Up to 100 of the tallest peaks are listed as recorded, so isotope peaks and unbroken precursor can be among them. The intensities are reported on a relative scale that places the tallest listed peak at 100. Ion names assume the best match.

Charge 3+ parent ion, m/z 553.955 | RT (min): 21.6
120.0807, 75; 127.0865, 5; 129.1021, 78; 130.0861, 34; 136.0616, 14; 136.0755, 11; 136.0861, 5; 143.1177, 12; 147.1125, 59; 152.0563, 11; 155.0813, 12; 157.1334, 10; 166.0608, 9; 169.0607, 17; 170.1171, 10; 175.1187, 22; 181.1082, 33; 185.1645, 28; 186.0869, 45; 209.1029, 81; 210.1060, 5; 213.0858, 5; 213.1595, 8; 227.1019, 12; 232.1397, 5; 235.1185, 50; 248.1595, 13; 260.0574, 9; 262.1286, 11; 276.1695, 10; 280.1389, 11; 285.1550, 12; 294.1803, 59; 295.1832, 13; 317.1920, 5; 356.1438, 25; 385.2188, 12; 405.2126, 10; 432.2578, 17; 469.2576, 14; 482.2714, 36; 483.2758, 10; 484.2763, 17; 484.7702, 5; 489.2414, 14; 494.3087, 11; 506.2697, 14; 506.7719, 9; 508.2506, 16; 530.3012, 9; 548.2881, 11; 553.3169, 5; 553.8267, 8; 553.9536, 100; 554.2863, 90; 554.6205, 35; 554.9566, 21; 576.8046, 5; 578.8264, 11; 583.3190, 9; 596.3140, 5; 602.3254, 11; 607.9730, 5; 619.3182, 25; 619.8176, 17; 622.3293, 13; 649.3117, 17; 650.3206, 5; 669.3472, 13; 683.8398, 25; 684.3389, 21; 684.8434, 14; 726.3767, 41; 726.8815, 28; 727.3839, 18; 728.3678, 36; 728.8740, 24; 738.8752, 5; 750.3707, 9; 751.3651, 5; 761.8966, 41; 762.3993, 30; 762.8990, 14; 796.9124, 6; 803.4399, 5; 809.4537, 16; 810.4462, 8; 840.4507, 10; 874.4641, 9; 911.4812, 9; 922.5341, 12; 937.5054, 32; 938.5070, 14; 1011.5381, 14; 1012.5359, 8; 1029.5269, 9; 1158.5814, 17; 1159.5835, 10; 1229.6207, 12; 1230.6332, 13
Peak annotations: 120.0807 = F immonium, 129.1021 = y1-18, 130.0861 = y1-17, 147.1125 = y1, 181.1082 = a2, 209.1029 = b2, 210.1060 = b2 13C, 262.1286 = b3-18, 276.1695 = y2-18, 280.1389 = b3, 294.1803 = y2, 295.1832 = y2 13C, 356.1438 = internal PEE, 385.2188 = internal IDR, 405.2126 = y3-18, 506.2697 = b9^2, 506.7719 = b9^2 13C, 508.2506 = b5, 553.9536 = precursor^3, 554.2863 = precursor^3 13C, 554.6205 = precursor^3 13C2, 554.9566 = precursor^3 13C3, 576.8046 = y9^2, 619.3182 = b11^2, 619.8176 = b11^2 13C, 649.3117 = y5, 650.3206 = y5 13C, 683.8398 = b12^2, 684.3389 = b12^2 13C, 684.8434 = b12^2 13C2, 726.3767 = y12^2, 726.8815 = y12^2 13C, 727.3839 = y12^2 13C2, 750.3707 = y6, 761.8966 = y13^2, 762.3993 = y13^2 13C, 762.8990 = y13^2 13C2, 1011.5381 = b9, 1012.5359 = b9 13C
ID: HAAIDRFVTPEEFK
Conf.: 0.99
PTMs: none; Molecular formula: C76H114N20O22; Monoisotopic mass: 1658.8417 Da; Backbone bonds with an ion: 9 of 13; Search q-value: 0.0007; Protein: Lipoyl synthase (lipA, B8GW82); Position in protein: 267-280; Protein's organism: Caulobacter vibrioides; Neutral mass: 1658.843 Da

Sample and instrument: The sample was obtained from Caulobacter vibrioides NA1000. Sample conditions: strain: NA1000; material: cells; genotype: wild type; time: exponential phase; medium: PYE; extract: SCX fraction, IMAC phosphopeptide enrichment. Protease for the digest: trypsin. Instrument: Q Exactive (fragmentation by HCD).